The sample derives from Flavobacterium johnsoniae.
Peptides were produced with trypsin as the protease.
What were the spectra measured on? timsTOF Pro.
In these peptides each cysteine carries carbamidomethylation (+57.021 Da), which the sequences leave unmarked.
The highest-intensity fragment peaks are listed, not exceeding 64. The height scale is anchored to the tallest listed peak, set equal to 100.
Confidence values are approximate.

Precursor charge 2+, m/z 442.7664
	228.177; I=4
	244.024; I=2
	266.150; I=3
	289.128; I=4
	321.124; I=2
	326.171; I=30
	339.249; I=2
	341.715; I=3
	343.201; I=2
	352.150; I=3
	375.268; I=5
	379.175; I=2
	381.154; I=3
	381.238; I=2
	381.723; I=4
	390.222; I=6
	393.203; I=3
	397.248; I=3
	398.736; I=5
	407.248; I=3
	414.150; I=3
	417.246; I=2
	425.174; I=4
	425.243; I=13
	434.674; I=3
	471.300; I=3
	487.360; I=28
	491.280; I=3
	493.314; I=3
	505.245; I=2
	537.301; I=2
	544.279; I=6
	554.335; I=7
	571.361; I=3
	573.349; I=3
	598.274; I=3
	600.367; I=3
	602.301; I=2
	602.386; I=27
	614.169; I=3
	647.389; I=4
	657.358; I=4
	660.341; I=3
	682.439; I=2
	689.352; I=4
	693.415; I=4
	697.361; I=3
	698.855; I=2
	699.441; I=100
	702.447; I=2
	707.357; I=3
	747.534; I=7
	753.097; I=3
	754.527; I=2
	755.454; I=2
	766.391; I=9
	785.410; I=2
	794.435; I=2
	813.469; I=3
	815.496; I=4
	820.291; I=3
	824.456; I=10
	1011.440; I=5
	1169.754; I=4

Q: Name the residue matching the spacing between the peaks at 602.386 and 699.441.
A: The interval measures 97.055 and matches proline (P), residue mass 97.053.

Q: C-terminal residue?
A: That is lysine (K).

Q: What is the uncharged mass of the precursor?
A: The value is 883.518 Da, the product of (m/z − 1.00728) and 2.

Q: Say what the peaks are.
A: {"326.171": "PDI internal", "341.715": "y6-17^2+", "398.736": "y7-17^2+", "407.248": "y7^2+", "487.360": "y4", "602.386": "y5", "699.441": "y6"}

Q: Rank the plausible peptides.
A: ANPDIVKK
How sure: fairly confident, 95%